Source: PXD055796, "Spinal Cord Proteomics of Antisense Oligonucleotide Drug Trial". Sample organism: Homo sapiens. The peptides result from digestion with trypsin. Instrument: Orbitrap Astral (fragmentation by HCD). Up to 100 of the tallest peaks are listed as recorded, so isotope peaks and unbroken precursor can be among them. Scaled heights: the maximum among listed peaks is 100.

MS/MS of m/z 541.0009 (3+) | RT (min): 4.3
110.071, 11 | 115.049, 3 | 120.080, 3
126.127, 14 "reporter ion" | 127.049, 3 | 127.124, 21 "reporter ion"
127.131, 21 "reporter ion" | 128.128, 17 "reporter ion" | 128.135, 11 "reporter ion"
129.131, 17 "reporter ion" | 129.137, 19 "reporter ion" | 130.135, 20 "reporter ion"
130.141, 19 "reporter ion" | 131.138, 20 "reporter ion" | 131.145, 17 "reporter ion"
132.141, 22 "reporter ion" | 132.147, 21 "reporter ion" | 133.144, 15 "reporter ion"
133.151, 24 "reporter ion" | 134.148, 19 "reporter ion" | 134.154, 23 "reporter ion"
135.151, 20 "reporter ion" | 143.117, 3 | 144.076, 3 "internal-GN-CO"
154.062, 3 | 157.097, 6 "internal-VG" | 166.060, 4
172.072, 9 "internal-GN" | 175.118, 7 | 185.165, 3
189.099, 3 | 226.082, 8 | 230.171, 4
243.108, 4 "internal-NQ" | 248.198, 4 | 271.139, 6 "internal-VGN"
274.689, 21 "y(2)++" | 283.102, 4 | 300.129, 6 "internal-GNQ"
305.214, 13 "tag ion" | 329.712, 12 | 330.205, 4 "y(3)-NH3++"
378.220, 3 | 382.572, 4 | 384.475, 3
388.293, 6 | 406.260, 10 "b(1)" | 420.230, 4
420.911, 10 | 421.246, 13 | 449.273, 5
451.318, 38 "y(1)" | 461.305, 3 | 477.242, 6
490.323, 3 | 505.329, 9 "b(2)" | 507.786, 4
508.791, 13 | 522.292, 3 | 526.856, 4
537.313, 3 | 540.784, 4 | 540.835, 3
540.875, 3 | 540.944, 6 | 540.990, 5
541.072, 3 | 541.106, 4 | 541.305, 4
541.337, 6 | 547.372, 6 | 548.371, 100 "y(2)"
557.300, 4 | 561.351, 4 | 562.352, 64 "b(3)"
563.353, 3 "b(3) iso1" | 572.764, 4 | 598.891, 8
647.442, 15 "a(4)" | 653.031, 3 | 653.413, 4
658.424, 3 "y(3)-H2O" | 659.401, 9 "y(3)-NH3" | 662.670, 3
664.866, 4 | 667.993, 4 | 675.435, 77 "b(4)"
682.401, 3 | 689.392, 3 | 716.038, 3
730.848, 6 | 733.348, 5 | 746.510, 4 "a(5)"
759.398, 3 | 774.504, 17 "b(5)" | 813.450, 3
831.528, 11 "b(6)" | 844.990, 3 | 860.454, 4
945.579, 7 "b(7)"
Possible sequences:
  (tmtpro)-TVGIVGNQPK(tmtpro) - 99%
Mods: a TMTpro tag on the N-terminus and a TMTpro tag on K10 | Chemical formula: C60[13C]14H127N15[15N]4O20 | Theoretical neutral mass: 1619.9856 Da | Bonds covered: 9 of 9 | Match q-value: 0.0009 | Protein: Propionyl-CoA carboxylase beta chain, mitochondrial (PCCB, P05166) | Residues: 351-360 | Taxon: Homo sapiens | Precursor neutral mass: 1619.981 Da | Order not fixed by the main ion series: none